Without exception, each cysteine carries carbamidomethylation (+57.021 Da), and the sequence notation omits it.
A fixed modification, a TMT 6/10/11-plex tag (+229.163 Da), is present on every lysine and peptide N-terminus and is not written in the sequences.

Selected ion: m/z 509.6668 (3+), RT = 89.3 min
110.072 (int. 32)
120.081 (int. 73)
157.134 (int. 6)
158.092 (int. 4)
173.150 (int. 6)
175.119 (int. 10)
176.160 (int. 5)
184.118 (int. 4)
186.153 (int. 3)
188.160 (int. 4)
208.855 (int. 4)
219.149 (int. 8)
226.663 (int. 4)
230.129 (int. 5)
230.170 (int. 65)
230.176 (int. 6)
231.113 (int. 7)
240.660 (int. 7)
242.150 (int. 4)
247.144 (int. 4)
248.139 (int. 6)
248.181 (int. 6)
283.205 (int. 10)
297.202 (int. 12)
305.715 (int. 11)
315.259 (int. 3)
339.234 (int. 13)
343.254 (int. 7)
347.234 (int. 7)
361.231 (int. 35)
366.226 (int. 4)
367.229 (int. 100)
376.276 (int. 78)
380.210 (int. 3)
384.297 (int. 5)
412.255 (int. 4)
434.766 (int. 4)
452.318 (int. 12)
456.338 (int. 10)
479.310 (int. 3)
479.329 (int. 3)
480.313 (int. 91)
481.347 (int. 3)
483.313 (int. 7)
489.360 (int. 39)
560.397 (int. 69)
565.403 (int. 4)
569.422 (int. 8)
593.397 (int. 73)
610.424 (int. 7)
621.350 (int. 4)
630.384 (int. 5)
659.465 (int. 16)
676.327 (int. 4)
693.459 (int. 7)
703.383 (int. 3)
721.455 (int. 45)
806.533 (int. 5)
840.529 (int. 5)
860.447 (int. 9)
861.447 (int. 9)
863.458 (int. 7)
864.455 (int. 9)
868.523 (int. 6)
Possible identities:
* HILQFVAIK (confidence 0.99)
Modified residues: only the fixed ones
Backbone bonds with an ion: 8 of 8
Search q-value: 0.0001
Neutral mass: 1525.979 Da
Residues the ladder does not order: none
Peak assignments:
b1	367.23
b2	480.31
y1	376.28
immonium F	120.08
b3	593.40
y3	560.40
whole tag	230.17
b4	721.46
y2	489.36
b4 2+	361.23
immonium H	110.07
y4	659.47
a1	339.23
a2	452.32
b3 2+	297.20
int. FV-CO	219.15
a4	693.46
b2 2+	240.66
b5	868.52
y5	806.53
a5	840.53
a3	565.40
b5 2+	434.77
int. FV	247.14
int. LQ	242.15
b1 2+	184.12

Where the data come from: The sample analysed here came from Homo sapiens. The sample: run type: fraction series; material: cells; fraction: 8. Cleavage enzyme: trypsin. Spectra were recorded on Q Exactive HF using HCD fragmentation.